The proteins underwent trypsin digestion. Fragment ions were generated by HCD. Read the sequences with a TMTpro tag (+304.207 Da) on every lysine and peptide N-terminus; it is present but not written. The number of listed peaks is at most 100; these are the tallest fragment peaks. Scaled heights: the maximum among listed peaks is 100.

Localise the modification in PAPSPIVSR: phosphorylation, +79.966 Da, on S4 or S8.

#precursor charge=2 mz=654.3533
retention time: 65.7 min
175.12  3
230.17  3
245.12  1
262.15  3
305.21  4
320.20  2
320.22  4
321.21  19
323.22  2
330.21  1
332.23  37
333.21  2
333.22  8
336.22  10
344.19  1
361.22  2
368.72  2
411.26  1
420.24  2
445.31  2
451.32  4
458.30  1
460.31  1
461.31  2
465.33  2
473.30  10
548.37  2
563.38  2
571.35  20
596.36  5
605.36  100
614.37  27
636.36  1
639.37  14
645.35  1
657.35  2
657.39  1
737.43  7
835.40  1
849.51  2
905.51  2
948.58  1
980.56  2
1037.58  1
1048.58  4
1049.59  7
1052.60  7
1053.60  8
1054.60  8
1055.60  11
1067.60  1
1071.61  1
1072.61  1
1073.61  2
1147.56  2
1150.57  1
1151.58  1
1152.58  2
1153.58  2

Compatible with y2 at 262.15, y3 at 361.22 and y5 at 571.35: S4. Not compatible: S8. With the modification at S4, the peptide reads PAPS[+79.9663]PIVSR.

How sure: 99%
Labelled peaks:
175.12 → y1
245.12 → y2-17
262.15 → y2
305.21 → tag ion
344.19 → y3-17
361.22 → y3
445.31 → a2
473.30 → b2
571.35 → y5
605.36 → precursor-98^2+
639.37 → b4-98
645.35 → precursor-18^2+
737.43 → y7-98
835.40 → y7
849.51 → b6-98
948.58 → b7-98